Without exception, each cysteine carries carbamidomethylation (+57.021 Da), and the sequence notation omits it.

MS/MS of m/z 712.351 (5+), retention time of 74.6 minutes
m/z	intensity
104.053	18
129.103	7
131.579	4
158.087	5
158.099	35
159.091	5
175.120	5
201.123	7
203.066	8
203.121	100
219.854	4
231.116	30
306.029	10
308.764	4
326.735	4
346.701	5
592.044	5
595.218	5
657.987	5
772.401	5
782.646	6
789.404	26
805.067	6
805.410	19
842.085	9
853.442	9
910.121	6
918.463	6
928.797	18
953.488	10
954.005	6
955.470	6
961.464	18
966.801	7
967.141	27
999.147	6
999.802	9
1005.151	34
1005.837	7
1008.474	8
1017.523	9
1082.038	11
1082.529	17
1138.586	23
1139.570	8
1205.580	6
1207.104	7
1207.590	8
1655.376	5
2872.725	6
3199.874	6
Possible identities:
#1 MVSDINNGWQHLEQAEKGYEEWLLNEIRR 90%
Modifications: none; From protein: Alpha-actinin-4 (ACTN4, O43707); Taxon: Homo sapiens
Peak labels:
  175.120 y1 +R
  789.404 y12++
  853.442 y13++ +K
  953.488 y15++ +AE
  1017.523 y16++ +Q
  1082.038 y17++ +E
  1138.586 y18++ +L
  1207.104 y19++ +H
  805.067 y19+++
  928.797 y22+++ +GWQ
  966.801 y23+++ +N
  231.116 b2 +MV
  203.121 a2
  203.066 internal SD
  104.053 imm M
  159.091 imm W

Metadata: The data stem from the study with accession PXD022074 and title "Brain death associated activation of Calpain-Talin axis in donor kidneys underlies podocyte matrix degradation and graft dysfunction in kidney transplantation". Organism: Homo sapiens. Sample details: run type: fraction series; material: kidney cortex biopsy, pooled; fraction: gel slice 07. Proteins were digested with trypsin. These spectra were measured on Q Exactive HF.